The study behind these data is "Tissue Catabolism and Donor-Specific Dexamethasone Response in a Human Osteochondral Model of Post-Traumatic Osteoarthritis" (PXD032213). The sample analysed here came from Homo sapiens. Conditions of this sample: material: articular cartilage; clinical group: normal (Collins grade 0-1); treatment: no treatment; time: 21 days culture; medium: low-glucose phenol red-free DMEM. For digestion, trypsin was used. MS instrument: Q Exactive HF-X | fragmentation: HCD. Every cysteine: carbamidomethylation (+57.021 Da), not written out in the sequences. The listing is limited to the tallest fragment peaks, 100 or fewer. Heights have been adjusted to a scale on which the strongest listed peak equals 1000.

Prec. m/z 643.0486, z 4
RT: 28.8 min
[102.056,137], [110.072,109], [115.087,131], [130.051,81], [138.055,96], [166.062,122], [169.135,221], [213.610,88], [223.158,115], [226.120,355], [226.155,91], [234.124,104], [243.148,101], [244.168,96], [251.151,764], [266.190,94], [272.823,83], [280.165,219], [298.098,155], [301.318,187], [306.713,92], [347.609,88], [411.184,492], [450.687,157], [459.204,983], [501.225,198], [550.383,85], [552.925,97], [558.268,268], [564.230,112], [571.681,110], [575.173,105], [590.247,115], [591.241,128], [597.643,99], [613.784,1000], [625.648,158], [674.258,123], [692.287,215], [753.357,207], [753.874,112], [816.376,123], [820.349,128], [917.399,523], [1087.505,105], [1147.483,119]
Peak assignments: 244.168 (y(2) +PK); 564.230 (y(4) +CC); 692.287 (y(5) +Q); 820.349 (y(6) +Q); 917.399 (y(7) +P); 459.204 (y(7) 2+); 1147.483 (y(9) +TE); 251.151 (b(2) +LH); 411.184 (b(3) +C); 501.225 (b(8) 2+); 613.784 (b(10) 2+ +PQ); 226.155 (y(2)-H2O); 450.687 (y(7)-NH3 2+); 753.357 (b(13)-H2O 2+); 223.158 (a(2)); 226.120 (PQ internal); 298.098 (HC internal); 102.056 (E immonium); 110.072 (H immonium)
First choice: LHCPPVHCPQPVTEPQQCCPK
Estimated confidence: near certain
PTMs: only the fixed ones | Calculated monoisotopic mass: 2568.1494 Da | Intensity explained: 64% | Bonds covered: 10 of 20 | Order not fixed by the main ion series: L1-H2, P4-C8, P9-Q10, P11-V12, T13-E14, P20-K21